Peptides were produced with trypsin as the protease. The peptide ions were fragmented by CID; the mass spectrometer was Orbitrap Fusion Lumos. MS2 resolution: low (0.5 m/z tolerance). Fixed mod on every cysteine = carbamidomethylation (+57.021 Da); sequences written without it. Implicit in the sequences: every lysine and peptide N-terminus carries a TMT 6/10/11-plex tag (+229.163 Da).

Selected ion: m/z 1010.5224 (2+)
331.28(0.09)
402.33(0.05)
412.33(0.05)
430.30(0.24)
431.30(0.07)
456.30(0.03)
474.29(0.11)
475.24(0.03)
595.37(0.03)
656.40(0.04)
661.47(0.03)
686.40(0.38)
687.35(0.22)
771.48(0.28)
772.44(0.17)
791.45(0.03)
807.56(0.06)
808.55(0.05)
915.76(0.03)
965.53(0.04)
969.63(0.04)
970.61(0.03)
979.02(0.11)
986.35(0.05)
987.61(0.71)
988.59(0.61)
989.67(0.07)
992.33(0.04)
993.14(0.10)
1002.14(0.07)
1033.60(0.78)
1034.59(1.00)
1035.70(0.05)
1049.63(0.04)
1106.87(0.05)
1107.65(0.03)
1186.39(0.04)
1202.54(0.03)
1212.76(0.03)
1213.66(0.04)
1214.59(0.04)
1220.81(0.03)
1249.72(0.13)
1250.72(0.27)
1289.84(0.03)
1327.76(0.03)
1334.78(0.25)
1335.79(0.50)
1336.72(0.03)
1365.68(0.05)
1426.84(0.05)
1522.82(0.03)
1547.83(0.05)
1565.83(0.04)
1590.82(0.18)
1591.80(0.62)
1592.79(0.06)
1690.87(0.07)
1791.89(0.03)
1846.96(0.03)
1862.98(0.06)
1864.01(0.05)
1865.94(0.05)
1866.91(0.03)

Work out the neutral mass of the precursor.
Taking the proton mass 1.00728 off the m/z and then multiplying by 2 gives 2019.030 Da.

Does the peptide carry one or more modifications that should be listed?
No modification to report.

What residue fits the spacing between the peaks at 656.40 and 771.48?
The difference is 115.08, which corresponds to aspartate (D), residue mass 115.03.

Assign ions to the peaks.
595.37 is y4+, 807.56 is y6+, 1033.60 is y8+, 1249.72 is y10+, 1590.82 is y13+, 331.28 is b1+, 430.30 is b2+, 656.40 is b4+, 771.48 is b5+, 987.61 is b7+, 1213.66 is b9+, 412.33 is b2-H2O+, 969.63 is b7-H2O+, 402.33 is a2+, 772.44 is b5+ 13C

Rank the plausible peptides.
* TVPEDTDPELVFLCR - high

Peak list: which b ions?
b1, b2, b4, b5, b7 and b9.